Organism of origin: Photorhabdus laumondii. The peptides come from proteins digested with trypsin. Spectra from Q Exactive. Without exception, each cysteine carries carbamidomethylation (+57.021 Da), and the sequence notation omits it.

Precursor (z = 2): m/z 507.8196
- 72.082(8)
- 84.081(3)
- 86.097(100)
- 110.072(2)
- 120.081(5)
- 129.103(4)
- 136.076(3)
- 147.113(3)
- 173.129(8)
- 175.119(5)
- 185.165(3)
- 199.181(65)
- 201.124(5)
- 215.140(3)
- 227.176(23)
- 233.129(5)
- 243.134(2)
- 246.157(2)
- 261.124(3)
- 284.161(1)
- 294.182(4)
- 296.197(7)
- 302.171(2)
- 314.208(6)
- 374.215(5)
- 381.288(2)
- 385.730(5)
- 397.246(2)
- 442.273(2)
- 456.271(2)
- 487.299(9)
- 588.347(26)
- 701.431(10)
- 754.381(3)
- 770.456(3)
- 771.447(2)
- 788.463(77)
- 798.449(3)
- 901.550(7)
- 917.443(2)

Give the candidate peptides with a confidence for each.
LLSLTLQAR - 99%

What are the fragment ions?
immonium L/I 86.097, internal LS-28 173.129, y(1) 175.119, a(2) 199.181, internal LS 201.124, internal LT 215.140, b(2) 227.176, y(2) 246.157, internal SLT-18 284.161, b(3)-18 296.197, internal SLT 302.171, b(3) 314.208, y(3) 374.215, y(7)-18^2 385.730, y(8)-18^2 442.273, y(4) 487.299, y(5) 588.347, y(6) 701.431, y(7)-18 770.456, y(7)-18 isotope 771.447, y(7) 788.463, y(8) 901.550

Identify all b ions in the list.
b2 and b3.

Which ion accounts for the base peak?
Ion: immonium L/I. m/z: 86.097. Corresponds to the immonium ion of leucine or isoleucine.